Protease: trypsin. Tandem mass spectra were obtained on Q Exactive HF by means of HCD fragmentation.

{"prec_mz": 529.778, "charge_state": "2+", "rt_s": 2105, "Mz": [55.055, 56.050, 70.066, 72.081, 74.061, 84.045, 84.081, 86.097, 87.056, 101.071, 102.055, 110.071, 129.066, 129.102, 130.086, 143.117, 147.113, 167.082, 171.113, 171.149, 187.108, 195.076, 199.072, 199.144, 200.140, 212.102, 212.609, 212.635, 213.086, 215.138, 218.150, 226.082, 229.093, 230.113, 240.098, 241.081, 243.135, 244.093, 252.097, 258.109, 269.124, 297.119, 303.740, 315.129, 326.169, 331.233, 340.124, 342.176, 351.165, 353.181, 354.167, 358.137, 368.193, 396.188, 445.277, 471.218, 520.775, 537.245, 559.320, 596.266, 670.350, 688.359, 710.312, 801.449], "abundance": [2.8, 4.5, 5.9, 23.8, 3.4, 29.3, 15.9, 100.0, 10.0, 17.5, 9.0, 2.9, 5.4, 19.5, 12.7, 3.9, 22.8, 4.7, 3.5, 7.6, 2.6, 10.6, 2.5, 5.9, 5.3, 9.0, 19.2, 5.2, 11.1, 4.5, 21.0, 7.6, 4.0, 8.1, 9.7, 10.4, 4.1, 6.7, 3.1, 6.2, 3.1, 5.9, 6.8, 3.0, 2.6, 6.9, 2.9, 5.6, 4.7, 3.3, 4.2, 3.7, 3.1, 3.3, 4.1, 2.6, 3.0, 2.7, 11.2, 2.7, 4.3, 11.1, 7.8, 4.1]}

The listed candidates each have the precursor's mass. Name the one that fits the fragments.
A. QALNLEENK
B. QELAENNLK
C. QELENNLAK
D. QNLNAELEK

C

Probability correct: 0.99
What each peak is: [(84.045, "Imm-E-H2O"), (84.081, "Imm-K-NH3"), (86.097, "Imm-L/I"), (87.056, "Imm-N"), (101.071, "a1"), (102.055, "Imm-E"), (129.102, "y1-H2O"), (130.086, "y1-NH3"), (147.113, "y1"), (200.140, "y2-H2O"), (215.138, "internal EL-CO"), (218.150, "y2"), (226.082, "internal EN-H2O"), (229.093, "internal NN"), (230.113, "a2"), (240.098, "b2-H2O"), (241.081, "b2-NH3"), (243.135, "internal EL"), (244.093, "internal EN"), (258.109, "b2"), (331.233, "y3"), (340.124, "internal ENN-H2O"), (342.176, "internal NNL"), (353.181, "b3-H2O"), (354.167, "b3-NH3"), (358.137, "internal ENN"), (445.277, "y4"), (471.218, "internal LENN"), (520.775, "precursor-H2O²⁺"), (559.320, "y5"), (596.266, "b5-H2O"), (670.350, "y6-H2O"), (688.359, "y6"), (710.312, "b6-H2O"), (801.449, "y7")]